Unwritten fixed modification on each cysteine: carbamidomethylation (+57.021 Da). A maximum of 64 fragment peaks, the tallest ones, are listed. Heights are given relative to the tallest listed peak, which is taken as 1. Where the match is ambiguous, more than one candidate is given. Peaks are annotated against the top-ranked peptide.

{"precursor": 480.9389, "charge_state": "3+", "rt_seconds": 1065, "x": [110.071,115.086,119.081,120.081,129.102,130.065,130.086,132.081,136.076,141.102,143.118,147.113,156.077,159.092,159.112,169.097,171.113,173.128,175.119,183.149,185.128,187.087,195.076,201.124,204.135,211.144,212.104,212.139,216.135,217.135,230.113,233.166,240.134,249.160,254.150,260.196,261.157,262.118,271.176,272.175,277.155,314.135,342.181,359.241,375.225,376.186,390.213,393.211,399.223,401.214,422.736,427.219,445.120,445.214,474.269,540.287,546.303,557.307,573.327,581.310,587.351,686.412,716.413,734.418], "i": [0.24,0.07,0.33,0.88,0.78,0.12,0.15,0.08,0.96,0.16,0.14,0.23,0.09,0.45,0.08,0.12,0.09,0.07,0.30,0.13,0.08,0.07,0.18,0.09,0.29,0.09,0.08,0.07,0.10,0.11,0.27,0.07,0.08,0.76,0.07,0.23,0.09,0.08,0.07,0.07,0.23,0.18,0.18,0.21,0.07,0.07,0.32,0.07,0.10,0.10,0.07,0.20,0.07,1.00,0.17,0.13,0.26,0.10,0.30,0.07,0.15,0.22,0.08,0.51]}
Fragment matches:
147.113  y_1 +K
204.135  y_2 +G
390.213  y_3 +W
546.303  y_5 +GV
716.413  y_7 +AV
216.135  b_2 +SK
557.307  b_5 +PPF
129.102  y_1-H2O
130.086  y_1-NH3
393.211  b_4-NH3
540.287  b_5-NH3
240.134  internal-PAA
342.181  internal-PPF
581.310  internal-PPFPAA
120.081  F immonium
159.092  W immonium
Matches:
* SKPPFPAAVGVWGK [99%]
Chemical formula: C70H105N17O16
Calculated mass: 1439.7925 Da
Share of listed intensity explained: 31%
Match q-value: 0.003
Precursor neutral mass: 1439.795 Da

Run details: The proteins underwent trypsin digestion. Instrument: Q Exactive (fragmentation by HCD).